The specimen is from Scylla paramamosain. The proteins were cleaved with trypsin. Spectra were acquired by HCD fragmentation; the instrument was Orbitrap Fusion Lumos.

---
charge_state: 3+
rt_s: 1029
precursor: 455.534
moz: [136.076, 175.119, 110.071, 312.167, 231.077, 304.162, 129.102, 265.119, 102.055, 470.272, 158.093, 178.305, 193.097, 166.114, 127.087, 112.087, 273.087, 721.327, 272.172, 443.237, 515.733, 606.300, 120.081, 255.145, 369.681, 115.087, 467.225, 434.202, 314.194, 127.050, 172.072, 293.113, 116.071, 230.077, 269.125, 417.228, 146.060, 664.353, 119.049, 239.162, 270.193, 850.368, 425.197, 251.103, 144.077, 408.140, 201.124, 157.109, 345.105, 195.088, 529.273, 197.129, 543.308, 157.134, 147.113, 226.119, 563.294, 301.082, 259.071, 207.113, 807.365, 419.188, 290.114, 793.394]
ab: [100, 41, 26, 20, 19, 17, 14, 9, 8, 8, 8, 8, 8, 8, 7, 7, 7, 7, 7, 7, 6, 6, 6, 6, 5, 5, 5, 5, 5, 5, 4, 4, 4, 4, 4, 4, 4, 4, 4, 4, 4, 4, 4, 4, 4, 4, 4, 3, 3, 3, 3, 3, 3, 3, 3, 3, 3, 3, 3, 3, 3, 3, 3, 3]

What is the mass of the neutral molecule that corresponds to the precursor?
Using (m/z − 1.00728) × 3, the mass is 1363.580 Da.

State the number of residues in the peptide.
Number of residues: 10.

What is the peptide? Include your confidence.
NGYYEDYERR
Estimated confidence: 0.99

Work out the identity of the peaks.
102.06 [imm(E)]; 112.09 [imm(R-NH3)]; 136.08 [imm(Y)]; 144.08 [a2+]; 157.11 [y1-H2O+]; 158.09 [y1-NH3+]; 166.11 [y2++]; 172.07 [b2+]; 175.12 [y1+]; 265.12 [int. YE-CO]; 293.11 [int. YE]; 312.17 [y4++]; 314.19 [y2-NH3+]; 369.68 [y5++]; 408.14 [int. YED]; 425.20 [y6-H2O++]; 434.20 [y6++]; 443.24 [y3-NH3+]; 515.73 [y7++]; 606.30 [y4-NH3+]; 721.33 [y5-NH3+]; 850.37 [y6-NH3+]

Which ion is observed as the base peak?
m/z 136.076: imm(Y), the immonium ion of tyrosine.

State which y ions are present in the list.
y1, y2, y4, y5, y6 and y7.

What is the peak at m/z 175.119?
The peak at m/z 175.119 is the ion y1+, which here means the last residue (R), charge 1+.

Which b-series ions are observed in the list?
b2.